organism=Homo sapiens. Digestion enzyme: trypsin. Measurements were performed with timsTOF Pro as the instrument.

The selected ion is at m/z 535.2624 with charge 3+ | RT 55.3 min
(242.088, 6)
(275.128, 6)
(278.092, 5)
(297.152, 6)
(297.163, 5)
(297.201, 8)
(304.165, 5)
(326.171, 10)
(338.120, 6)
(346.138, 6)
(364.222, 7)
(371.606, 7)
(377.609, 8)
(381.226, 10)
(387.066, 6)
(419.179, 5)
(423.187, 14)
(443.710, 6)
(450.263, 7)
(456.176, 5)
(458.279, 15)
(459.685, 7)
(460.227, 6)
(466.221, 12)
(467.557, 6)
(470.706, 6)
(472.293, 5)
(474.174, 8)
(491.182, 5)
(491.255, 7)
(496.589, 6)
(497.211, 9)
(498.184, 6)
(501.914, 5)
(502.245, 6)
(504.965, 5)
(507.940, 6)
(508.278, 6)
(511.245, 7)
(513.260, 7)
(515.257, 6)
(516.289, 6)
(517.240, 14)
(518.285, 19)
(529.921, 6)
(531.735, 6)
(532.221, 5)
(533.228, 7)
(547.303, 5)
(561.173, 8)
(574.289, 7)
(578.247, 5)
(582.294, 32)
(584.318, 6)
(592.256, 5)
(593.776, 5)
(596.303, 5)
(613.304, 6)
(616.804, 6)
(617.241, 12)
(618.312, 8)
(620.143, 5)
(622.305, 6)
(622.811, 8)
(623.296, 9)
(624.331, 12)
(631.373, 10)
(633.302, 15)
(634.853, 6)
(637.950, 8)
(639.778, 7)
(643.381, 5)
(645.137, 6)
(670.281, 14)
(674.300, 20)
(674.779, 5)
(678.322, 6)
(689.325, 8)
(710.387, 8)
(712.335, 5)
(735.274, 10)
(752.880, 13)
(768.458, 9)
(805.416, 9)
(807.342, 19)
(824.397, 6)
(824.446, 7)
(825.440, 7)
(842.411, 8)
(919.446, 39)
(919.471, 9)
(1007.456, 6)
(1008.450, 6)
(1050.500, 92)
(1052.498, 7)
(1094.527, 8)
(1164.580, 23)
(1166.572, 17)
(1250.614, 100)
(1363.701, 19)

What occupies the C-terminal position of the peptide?
Lysine (K)

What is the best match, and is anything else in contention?
(-17.03)-QEISIMNC(+71.04)LHHPK
Estimated probability: 0.99

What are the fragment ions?
a3 326.171, y3 381.226, b4-H2O 423.187, y7^2+ 460.227, y8-NH3^2+ 517.240, y4 518.285, y9^2+ 582.294, y10-H2O^2+ 616.804, y5 631.373, y6 805.416, y8 1050.500, y10 1250.614, y11 1363.701

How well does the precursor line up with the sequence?
Since the calculated m/z is 535.2622, the error works out to +0.4 ppm.